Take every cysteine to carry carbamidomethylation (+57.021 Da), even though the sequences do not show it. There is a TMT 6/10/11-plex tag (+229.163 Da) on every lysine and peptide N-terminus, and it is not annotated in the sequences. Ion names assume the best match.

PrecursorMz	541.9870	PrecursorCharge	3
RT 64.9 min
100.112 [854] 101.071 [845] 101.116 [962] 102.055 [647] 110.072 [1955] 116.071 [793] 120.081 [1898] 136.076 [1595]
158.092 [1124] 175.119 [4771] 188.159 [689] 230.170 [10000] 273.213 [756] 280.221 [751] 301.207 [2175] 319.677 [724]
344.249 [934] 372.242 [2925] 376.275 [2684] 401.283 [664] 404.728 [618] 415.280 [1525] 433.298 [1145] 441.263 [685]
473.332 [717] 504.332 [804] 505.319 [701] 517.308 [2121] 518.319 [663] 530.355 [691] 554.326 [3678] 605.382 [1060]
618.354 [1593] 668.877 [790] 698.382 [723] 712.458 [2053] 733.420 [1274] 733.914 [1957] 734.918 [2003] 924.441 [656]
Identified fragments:
  175.12 y1 +R
  517.31 y4 +QTL
  924.44 y7 +EYD
  415.28 b3^2 +KLE
  554.33 b5^2 +YD
  618.35 b6^2 +Q
  668.88 b7^2 +T
  158.09 y1-NH3
  101.07 immonium Q
  102.06 immonium E
  136.08 immonium Y
  230.17 intact tag
Match: KLEYDQTLR
Reliability: 99%
Runners-up: none found
PTMs: only the fixed ones
Chemical formula: C67[13C]8H124N16[15N]2O21
Precursor error: -0.4 ppm
Share of listed intensity explained: 46%
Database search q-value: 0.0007
Protein match: Complement factor B (CFB, A0A8C0RS56)
Precursor neutral mass: 1622.939 Da
Order not fixed by the main ion series: K1-L2, Y4-D5

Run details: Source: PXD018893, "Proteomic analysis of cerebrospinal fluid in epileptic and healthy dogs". Sample: Canis lupus familiaris. Cerebrospinal fluid proteomes of healthy dogs, dogs with idiopathic epilepsy with or without antiepileptic medication, and dogs with seizures due to structural brain abnormalities were compared. Individual samples were TMT-labelled and multiplexed with a pooled internal standard. Sample conditions: material: cerebrospinal fluid. Digest: trypsin. What were the spectra measured on? Q Exactive Plus.